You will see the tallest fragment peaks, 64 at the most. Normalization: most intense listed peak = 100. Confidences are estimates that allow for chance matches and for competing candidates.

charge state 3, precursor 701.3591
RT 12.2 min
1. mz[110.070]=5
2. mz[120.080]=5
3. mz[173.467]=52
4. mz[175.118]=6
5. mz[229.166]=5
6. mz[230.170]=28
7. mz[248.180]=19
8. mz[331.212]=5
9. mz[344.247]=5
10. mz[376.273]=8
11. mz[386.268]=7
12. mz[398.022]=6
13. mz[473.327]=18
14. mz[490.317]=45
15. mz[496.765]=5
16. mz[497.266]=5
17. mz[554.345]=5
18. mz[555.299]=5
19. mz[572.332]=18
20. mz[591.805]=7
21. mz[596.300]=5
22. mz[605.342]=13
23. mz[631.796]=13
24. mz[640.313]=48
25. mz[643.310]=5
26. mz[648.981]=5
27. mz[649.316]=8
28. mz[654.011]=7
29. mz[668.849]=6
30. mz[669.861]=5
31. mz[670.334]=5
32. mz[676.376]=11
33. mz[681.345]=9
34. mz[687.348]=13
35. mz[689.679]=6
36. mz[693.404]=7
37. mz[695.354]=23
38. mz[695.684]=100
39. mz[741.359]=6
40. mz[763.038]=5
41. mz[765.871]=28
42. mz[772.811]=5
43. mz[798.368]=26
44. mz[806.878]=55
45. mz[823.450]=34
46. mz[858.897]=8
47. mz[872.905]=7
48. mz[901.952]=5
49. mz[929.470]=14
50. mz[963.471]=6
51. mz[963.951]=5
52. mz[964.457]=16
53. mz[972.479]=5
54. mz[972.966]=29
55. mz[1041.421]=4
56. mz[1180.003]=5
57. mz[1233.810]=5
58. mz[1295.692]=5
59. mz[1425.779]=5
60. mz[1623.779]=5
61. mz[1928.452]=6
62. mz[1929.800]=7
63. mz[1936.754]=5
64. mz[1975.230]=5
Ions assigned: y1 +K(+229.16) = 376.27 | y3 +GG = 490.32 | y4 +D = 605.34 | y5 +A = 676.38 | y6 +F = 823.45 | y12++ = 765.87 | y14++ +AD = 858.90 | b1 +(+229.16)-R = 386.27 | b3 +AD = 572.33 | b9++ = 640.31 | b12++ +FAD = 806.88 | b3-NH3 = 555.30 | b9-NH3++ = 631.80 | b12-NH3++ = 798.37 | precursor-H2O+++ = 695.35 | precursor-NH3+++ = 695.68 | immonium F = 120.08 | tag ion = 230.17
Top candidate: (+229.16)-RADGSYREDFADGGK(+229.16) (99%)
Mods: a TMT 6/10/11-plex tag on the N-terminus and a TMT 6/10/11-plex tag on K15
Chemical formula: C84[13C]8H142N24[15N]2O30
From protein: PWWP domain-containing protein (CTHT_0009460, G0S0B8)
Taxon: Chaetomium thermophilum
Neutral mass: 2101.055 Da
Residues the ladder does not order: A2-D3, G4-D9

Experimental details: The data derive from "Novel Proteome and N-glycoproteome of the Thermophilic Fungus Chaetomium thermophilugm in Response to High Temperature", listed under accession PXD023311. The biological source of the sample is Thermochaetoides thermophila. Sample details: strain: CGMCC 3.17990; material: mycelium; medium: CCM medium; time: 3 days growth; temperature: 30, 50 and 55 °C mixed in one TMT set; fraction: 8. Proteins were digested with trypsin. The measurements used Q Exactive Plus as the mass spectrometer and HCD for fragmentation.